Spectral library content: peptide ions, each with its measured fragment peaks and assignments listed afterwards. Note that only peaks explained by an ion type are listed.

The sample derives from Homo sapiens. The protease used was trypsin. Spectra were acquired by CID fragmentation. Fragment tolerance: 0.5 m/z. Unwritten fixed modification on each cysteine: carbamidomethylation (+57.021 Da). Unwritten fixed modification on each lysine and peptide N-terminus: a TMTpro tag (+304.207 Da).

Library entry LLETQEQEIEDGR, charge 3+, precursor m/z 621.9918
476.20: 100% y4
638.35: 83% b8(2+)
589.33: 68% y5
660.38: 55% b3
694.84: 46% b9(2+)
509.80: 45% b6(2+)
718.35: 35% y6
846.45: 34% y7
347.20: 33% y3
590.31: 31% y5 iso1
531.32: 28% b2
889.52: 27% b5
759.41: 26% b10(2+)
761.49: 22% b4
477.16: 22% y4 iso1
847.49: 19% y7 iso1
661.38: 18% b3 iso1
232.18: 17% y2
975.49: 16% y8
1018.60: 15% b6
573.83: 14% b7(2+)
890.55: 14% b5 iso1
418.33: 12% b1
719.37: 12% y6 iso1
381.21: 11% b4(2+)
Confidence: almost certain

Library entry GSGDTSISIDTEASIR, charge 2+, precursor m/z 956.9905
676.37: 100% y6
1292.67: 88% y12
1237.62: 77% b10
621.33: 69% b4
991.52: 36% y9
947.93: 30% p-H2O(2+)
922.46: 27% b7
446.25: 22% y4
791.40: 21% y7 or b6-H2O
677.40: 18% y6 iso1
904.47: 18% y8 or b7-H2O
1104.65: 16% y10
809.39: 14% b6
1467.72: 12% b12
1191.60: 11% y11
622.24: 10% b4 iso1
1009.44: 10% b8
1551.70: 9% y15
1122.64: 8% b9
1464.72: 7% y14
722.42: 7% b5
923.37: 6% b7 iso1
894.50: 6% a7
1407.69: 5% y13
1192.53: 5% y11 iso1
1608.73: 5% b14-NH3
1738.79: 5% b15
Confidence: almost certain

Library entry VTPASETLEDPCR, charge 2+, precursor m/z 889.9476
432.23: 100% y3
589.34: 70% y10(2+)
1347.73: 53% b10
872.48: 52% y7-H2O or b6-NH3
404.29: 30% b1
505.34: 19% b2
1274.62: 13% y11
1375.58: 10% y12
547.22: 8% y4
1232.67: 8% b9
376.29: 7% a1
658.27: 6% y5-H2O
415.16: 6% y3-NH3
1330.65: 6% b10-NH3
673.39: 5% b4
Confidence: almost certain